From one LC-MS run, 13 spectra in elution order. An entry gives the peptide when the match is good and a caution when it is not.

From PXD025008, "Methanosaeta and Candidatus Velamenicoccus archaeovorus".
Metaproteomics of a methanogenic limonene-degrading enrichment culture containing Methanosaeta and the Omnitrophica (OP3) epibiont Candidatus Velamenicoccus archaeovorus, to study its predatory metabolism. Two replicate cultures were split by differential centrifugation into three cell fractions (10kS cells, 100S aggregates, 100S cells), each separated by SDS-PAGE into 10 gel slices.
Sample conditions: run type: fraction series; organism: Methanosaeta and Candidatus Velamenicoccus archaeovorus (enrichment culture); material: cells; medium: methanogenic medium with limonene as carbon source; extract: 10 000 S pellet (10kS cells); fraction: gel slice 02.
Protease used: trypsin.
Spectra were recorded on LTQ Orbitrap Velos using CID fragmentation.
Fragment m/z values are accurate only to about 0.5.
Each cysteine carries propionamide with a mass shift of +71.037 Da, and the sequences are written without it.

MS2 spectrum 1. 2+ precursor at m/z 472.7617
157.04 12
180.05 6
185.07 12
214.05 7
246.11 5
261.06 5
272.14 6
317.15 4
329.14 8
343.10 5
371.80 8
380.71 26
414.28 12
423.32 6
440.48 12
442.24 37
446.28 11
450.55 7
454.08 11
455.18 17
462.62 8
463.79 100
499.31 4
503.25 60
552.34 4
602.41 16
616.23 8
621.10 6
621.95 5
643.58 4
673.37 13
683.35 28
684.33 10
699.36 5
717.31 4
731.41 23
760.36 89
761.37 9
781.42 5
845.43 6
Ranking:
- AISGLGEAAR: 0.99
Modifications: none | Chemical formula: C39H69N13O14 | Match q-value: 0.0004 | Precursor neutral mass: 943.509 Da | Order not shown by the fragments: A1-I2, A9-R10
Annotated peaks: {"463.79": "prec-18(2+)", "760.36": "y8", "503.25": "y5", "442.24": "b5", "380.71": "y8(2+)", "673.37": "y7", "185.07": "b2", "157.04": "y1-18 or a2", "414.28": "a5", "446.28": "y4", "761.37": "y8 isotope", "371.80": "y8-18(2+)", "329.14": "b4", "616.23": "y6", "272.14": "b3", "246.11": "y2", "699.36": "b8", "499.31": "b6", "317.15": "y3"}

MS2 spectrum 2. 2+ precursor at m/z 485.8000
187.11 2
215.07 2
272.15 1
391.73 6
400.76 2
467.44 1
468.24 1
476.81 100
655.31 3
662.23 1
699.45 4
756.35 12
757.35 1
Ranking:
- LGTPTVVVGK: 0.60
Precursor neutral mass: 969.585 Da
Annotated peaks: {"476.81": "prec-18(2+)", "391.73": "y8-18(2+)", "699.45": "y7", "187.11": "y2-17", "400.76": "y8(2+)", "272.15": "b3"}

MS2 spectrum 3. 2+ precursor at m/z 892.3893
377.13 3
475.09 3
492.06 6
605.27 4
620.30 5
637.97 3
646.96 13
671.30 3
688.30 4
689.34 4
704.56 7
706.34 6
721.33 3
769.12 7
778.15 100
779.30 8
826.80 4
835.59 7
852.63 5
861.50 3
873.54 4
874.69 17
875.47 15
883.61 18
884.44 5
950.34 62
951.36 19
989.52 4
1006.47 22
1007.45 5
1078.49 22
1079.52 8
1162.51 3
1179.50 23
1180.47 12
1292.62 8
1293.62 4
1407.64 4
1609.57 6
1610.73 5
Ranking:
- NDFDLTKGDGTSNEDR: 0.99
Modifications: none | Chemical formula: C71H110N22O32 | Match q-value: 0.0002 | Precursor neutral mass: 1782.764 Da | Order not shown by the fragments: D2-F3, G8-D9, S12-D15
Annotated peaks: {"778.15": "y14(2+) or y7", "950.34": "y9", "1179.50": "y11", "1078.49": "y10", "1006.47": "b9", "951.36": "y9 isotope", "883.61": "prec-18(2+)", "646.96": "y12(2+)", "1180.47": "y11 isotope", "1079.52": "y10 isotope", "1292.62": "y12", "835.59": "y15(2+)", "704.56": "y13(2+)", "1609.57": "b15", "492.06": "b4", "706.34": "b6", "620.30": "y5", "1610.73": "b15 isotope", "1007.45": "b9 isotope", "605.27": "b5", "689.34": "b6-17", "989.52": "b9-17", "1407.64": "y13", "873.54": "b8-18", "688.30": "b6-18", "1293.62": "y12 isotope", "637.97": "y12-18(2+)", "377.13": "b3", "721.33": "y6", "1162.51": "y11-17", "475.09": "b4-17"}

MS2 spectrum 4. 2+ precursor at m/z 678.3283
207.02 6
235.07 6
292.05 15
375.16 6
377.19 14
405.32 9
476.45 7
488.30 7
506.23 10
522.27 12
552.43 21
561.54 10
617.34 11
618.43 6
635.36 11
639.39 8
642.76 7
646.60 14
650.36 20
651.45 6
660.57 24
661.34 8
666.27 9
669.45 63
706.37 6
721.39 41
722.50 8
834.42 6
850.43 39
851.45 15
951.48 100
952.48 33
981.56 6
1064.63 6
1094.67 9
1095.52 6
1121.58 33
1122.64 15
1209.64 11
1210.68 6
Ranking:
- AYGLTEAQM[+15.9949]LDK: 0.99
Modifications: oxidation on M9 | Chemical formula: C58H94N14O21S | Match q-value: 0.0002 | Precursor neutral mass: 1354.642 Da | Order not shown by the fragments: none
Annotated peaks: {"951.48": "y8", "669.45": "prec-18(2+)", "721.39": "y6", "850.43": "y7", "952.48": "y8 isotope", "1121.58": "y10", "552.43": "y10-18(2+)", "650.36": "y5", "292.05": "b3", "851.45": "y7 isotope", "1122.64": "y10 isotope", "377.19": "a4", "522.27": "y4", "617.34": "b6-18", "1209.64": "b11", "635.36": "b6", "561.54": "y10(2+)", "506.23": "b5", "1094.67": "b10", "405.32": "b4", "722.50": "y6 isotope", "642.76": "y11(2+)", "488.30": "b5-18", "476.45": "y8(2+)", "1210.68": "b11 isotope", "1095.52": "b10 isotope", "235.07": "b2", "834.42": "b8", "651.45": "y5 isotope", "1064.63": "y9", "706.37": "b7", "207.02": "a2", "375.16": "y3", "618.43": "b6-18 isotope", "981.56": "b9"}

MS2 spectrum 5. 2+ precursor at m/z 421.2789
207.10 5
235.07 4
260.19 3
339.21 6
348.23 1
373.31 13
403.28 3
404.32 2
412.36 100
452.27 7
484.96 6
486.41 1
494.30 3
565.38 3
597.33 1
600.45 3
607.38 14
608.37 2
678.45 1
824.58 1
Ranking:
- QLNIILK: 0.90
Modifications: none | Chemical formula: C39H72N10O10 | Precursor neutral mass: 840.543 Da | Order not shown by the fragments: Q1-L2, N3-I4, L6-K7
Annotated peaks: {"412.36": "prec-18(2+)", "373.31": "y3", "452.27": "b4-17", "339.21": "b3-17", "565.38": "b5-17", "260.19": "y2", "600.45": "y5", "678.45": "b6-17"}

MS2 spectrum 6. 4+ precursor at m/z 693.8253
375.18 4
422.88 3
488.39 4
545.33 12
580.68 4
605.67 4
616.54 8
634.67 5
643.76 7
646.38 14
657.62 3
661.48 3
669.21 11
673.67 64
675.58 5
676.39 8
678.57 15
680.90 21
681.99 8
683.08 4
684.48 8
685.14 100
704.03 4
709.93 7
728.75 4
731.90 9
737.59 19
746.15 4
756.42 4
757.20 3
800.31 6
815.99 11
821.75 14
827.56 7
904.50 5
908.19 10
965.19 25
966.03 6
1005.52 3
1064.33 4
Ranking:
- YEDIKENITM[+15.9949]REEM[+15.9949]NPTTGIAER: 0.90
Modifications: oxidation on M10 and oxidation on M14 | Chemical formula: C114H186N32O44S2 | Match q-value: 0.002 | Precursor neutral mass: 2771.272 Da | Order not shown by the fragments: Y1-I8, T9-M14, A21-R23
Annotated peaks: {"673.67": "y12-18(2+) or y12-17(2+)", "965.19": "b15(2+)", "646.38": "y6", "545.33": "y5", "908.19": "b14(2+)", "676.39": "b16(3+)", "375.18": "y3", "488.39": "y4", "1005.52": "b8", "422.88": "y8(2+)"}

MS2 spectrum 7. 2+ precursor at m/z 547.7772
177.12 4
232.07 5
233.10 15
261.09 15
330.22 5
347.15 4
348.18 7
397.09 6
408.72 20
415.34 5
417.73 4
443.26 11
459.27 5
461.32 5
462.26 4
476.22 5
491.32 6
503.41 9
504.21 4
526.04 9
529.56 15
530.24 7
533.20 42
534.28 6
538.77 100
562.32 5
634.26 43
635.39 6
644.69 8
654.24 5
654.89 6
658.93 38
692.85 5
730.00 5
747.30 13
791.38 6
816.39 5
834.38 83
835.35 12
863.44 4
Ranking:
- LFSLTGEDGR: 0.99
Modifications: none | Chemical formula: C47H75N13O17 | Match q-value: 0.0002 | Precursor neutral mass: 1093.540 Da | Order not shown by the fragments: G9-R10
Annotated peaks: {"538.77": "prec-18(2+)", "834.38": "y8", "634.26": "y6", "533.20": "y5", "408.72": "y8-18(2+)", "261.09": "b2", "233.10": "a2", "747.30": "y7", "835.35": "y8 isotope", "443.26": "b4-18", "348.18": "b3", "635.39": "y6 isotope", "491.32": "y9(2+)", "476.22": "y4", "461.32": "b4", "562.32": "b5", "816.39": "y8-18", "232.07": "y2", "417.73": "y8(2+)", "863.44": "b8", "347.15": "y3"}

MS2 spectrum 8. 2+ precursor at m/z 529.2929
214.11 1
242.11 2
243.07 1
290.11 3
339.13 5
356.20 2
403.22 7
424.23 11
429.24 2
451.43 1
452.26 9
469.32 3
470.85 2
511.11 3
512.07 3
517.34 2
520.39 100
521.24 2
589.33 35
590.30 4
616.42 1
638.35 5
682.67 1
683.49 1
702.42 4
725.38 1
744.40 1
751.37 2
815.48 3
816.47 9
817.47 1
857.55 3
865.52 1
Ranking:
- QINIWIDR: 0.99
Modifications: none | Chemical formula: C48H76N14O13 | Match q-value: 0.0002 | Precursor neutral mass: 1056.571 Da | Order not shown by the fragments: Q1-I2, D7-R8
Annotated peaks: {"520.39": "prec-18(2+)", "589.33": "y4", "816.47": "y6", "452.26": "b4-17", "403.22": "y3", "339.13": "b3-17", "638.35": "b5-17", "702.42": "y5", "590.30": "y4 isotope", "290.11": "y2", "469.32": "b4", "356.20": "b3", "751.37": "b6-17", "817.47": "y6 isotope"}

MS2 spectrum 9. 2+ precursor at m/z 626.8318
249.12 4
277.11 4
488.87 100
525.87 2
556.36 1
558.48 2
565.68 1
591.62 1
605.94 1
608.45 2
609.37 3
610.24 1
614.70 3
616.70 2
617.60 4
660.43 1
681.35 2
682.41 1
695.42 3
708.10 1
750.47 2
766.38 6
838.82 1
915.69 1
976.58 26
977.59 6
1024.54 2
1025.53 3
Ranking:
- YLPIAEDIYR: 0.90
Modifications: none | Chemical formula: C59H89N13O17 | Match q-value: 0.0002 | Precursor neutral mass: 1251.649 Da | Order not shown by the fragments: Y1-L2, P3-I4, E6-R10
Annotated peaks: {"488.87": "y8(2+)", "976.58": "y8", "977.59": "y8 isotope", "766.38": "y6", "277.11": "b2", "249.12": "a2", "695.42": "y5"}

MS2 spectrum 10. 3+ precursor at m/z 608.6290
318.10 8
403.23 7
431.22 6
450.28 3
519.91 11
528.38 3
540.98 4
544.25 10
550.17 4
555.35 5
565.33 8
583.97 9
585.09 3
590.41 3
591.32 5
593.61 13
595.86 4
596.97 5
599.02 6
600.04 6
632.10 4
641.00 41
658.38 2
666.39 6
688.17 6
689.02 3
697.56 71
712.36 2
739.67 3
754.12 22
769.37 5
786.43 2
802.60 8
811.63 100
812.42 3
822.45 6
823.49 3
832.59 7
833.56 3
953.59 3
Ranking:
- AMDILNKPGDGFDAFGR: 0.99
Modifications: none | Chemical formula: C80H122N22O25S | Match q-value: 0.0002 | Precursor neutral mass: 1822.865 Da | Order not shown by the fragments: A1-M2, P8-D10, A14-R17
Annotated peaks: {"811.63": "y15(2+)", "697.56": "y13(2+)", "641.00": "y12(2+)", "754.12": "y14(2+)", "519.91": "y10(2+)", "544.25": "b5", "583.97": "y11(2+)", "565.33": "y5", "318.10": "b3", "403.23": "a4", "431.22": "b4", "450.28": "y4", "528.38": "b10(2+)", "712.36": "y6", "658.38": "b6", "786.43": "b7"}

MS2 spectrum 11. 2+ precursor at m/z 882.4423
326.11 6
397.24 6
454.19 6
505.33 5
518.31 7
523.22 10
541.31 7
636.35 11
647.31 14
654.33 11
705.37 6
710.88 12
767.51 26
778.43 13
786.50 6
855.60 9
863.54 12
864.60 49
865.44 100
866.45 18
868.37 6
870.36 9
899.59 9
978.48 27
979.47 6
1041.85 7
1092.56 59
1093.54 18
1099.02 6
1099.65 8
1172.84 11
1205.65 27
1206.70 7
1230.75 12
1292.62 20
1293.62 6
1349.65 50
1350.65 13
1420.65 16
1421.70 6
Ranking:
- ETLAGSLNISMEELEK: 0.99
Modifications: none | Chemical formula: C74H126N18O29S | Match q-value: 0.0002 | Precursor neutral mass: 1762.870 Da | Order not shown by the fragments: E1-T2, E13-K16
Annotated peaks: {"865.44": "y7", "1092.56": "y9", "1349.65": "y12", "978.48": "y8", "1205.65": "y10", "767.51": "y14(2+)", "1292.62": "y11", "1093.54": "y9 isotope", "866.45": "y7 isotope", "1420.65": "y13", "647.31": "y5", "1350.65": "y12 isotope", "778.43": "y6", "710.88": "y13(2+)", "654.33": "b7-18", "899.59": "b9", "1099.65": "b11-18", "518.31": "y4", "541.31": "b6-18", "1206.70": "y10 isotope", "397.24": "b4-18", "1293.62": "y11 isotope", "786.50": "b8", "326.11": "b3-18", "1421.70": "y13 isotope", "454.19": "b5-18", "979.47": "y8 isotope"}

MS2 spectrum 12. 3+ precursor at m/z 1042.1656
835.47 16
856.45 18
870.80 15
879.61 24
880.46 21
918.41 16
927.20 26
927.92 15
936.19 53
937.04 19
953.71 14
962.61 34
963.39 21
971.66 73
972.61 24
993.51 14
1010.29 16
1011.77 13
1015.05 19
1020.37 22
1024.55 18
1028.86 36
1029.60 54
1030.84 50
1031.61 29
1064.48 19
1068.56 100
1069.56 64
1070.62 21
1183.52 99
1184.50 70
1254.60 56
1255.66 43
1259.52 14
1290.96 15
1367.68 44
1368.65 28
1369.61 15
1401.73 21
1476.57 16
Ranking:
- TTYKLDIDNPQTM[+15.9949]GYLADPDYYLEIR: 0.90
Modifications: oxidation on M13 | Chemical formula: C140H210N32O47S | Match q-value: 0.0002 | Precursor neutral mass: 3123.475 Da | Order not shown by the fragments: T1-L5, D6-I7, D8-N9, P10-Q11, T12-Y15, P19-D20, Y21-R26
Annotated peaks: {"1068.56": "y8", "1183.52": "y9", "971.66": "b17(2+)", "1184.50": "y9 isotope", "1069.56": "y8 isotope", "1254.60": "y10", "936.19": "b16(2+)", "1367.68": "y11", "1255.66": "y10 isotope", "1028.86": "b18(2+)", "962.61": "b17-18(2+)", "1368.65": "y11 isotope", "879.61": "b15(2+)", "1064.48": "b9", "856.45": "y6", "918.41": "y15(2+)", "835.47": "b7", "1259.52": "y21(2+)"}

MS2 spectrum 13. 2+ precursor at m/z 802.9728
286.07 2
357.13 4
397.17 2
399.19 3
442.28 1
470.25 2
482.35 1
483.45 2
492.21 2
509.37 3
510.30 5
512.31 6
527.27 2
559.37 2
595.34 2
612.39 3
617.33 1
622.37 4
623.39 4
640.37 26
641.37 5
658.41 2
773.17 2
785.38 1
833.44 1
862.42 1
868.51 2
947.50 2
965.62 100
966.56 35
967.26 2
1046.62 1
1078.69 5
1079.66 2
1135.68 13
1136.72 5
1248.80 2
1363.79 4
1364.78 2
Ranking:
- LQDLGLPPIVAELAR: 0.99
Modifications: none | Chemical formula: C73H125N19O21 | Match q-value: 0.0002 | Precursor neutral mass: 1603.931 Da | Order not shown by the fragments: L1-Q2, P8-I9, A11-R15
Annotated peaks: {"965.62": "y9", "966.56": "y9 isotope", "640.37": "b6", "1135.68": "y11", "510.30": "b5-17", "1136.72": "y11 isotope", "1078.69": "y10", "1363.79": "y13", "622.37": "b6-18", "357.13": "b3", "612.39": "a6", "509.37": "b5-18", "1364.78": "y13 isotope", "1079.66": "y10 isotope", "868.51": "y8", "527.27": "b5", "658.41": "y6", "559.37": "y5", "1046.62": "b10"}